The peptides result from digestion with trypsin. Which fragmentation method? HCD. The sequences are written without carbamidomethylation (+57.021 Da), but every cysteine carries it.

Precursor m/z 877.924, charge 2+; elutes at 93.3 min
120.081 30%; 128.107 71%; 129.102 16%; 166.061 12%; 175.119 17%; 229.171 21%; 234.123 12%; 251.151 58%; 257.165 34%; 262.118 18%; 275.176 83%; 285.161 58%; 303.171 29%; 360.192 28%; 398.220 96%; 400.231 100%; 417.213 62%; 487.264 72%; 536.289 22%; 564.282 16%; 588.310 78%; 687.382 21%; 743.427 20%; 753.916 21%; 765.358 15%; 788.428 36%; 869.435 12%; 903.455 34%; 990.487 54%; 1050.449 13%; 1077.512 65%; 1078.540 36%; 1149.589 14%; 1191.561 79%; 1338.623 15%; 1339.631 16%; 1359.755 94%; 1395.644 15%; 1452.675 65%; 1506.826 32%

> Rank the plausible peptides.
[Acetyl]-LFGGFNSSDTVTSPQR - firm

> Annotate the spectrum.
120.08 = immonium F, 128.11 = a1, 175.12 = y1, 234.12 = internal FN-CO, 262.12 = internal FN, 275.18 = a2, 285.16 = b2-H2O, 303.17 = b2, 360.19 = b3, 400.23 = y3, 417.21 = b4, 487.26 = y4, 536.29 = a5, 564.28 = b5, 588.31 = y5, 687.38 = y6, 765.36 = b7, 788.43 = y7, 903.46 = y8, 990.49 = y9, 1050.45 = b10-H2O, 1077.51 = y10, 1191.56 = y11, 1338.62 = y12, 1339.63 = y12 isotope, 1395.64 = y13, 1452.68 = b14

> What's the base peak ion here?
m/z 400.231 is due to y3, that is, the last 3 residues (PQR), charge 1+.